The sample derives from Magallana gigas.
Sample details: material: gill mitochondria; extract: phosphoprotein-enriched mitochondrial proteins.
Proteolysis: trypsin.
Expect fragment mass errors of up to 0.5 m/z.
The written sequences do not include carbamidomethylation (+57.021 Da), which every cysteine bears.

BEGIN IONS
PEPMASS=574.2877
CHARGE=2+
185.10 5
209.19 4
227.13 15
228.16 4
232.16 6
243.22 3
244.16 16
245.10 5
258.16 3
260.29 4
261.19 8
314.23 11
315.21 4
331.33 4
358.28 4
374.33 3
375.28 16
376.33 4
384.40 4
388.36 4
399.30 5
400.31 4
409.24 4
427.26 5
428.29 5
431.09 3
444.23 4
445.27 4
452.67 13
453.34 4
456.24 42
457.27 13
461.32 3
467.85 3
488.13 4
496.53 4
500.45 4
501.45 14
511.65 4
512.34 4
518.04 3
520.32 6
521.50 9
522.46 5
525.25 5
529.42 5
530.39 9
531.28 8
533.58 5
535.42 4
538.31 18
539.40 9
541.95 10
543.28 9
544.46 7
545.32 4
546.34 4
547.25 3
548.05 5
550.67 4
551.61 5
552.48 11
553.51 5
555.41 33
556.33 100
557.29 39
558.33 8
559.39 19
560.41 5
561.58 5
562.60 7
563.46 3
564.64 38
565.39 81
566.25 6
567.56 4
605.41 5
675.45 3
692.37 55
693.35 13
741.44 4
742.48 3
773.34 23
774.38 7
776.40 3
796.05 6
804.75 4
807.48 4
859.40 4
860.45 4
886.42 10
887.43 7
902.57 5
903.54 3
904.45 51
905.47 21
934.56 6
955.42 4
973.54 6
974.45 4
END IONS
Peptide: SRPDSTELSR (0.99)
PTMs: none | Formula: C45H78N16O19 | Monoisotopic mass: 1146.5629 Da | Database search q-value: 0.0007 | Precursor neutral mass: 1146.561 Da
Peak identities: 227.13 (b(2)-NH3) | 244.16 (b(2)) | 375.28 (y(3)) | 376.33 (y(3) iso1) | 452.67 (y(8)^2) | 456.24 (b(4)) | 457.27 (b(4) iso1) | 525.25 (b(5)-H2O) | 543.28 (b(5)) | 565.39 (p-H2O^2) | 605.41 (y(5)) | 692.37 (y(6)) | 693.35 (y(6) iso1) | 773.34 (b(7)) | 774.38 (b(7) iso1) | 807.48 (y(7)) | 886.42 (b(8)) | 904.45 (y(8)) | 905.47 (y(8) iso1) | 955.42 (b(9)-H2O) | 973.54 (b(9)) | 974.45 (b(9) iso1)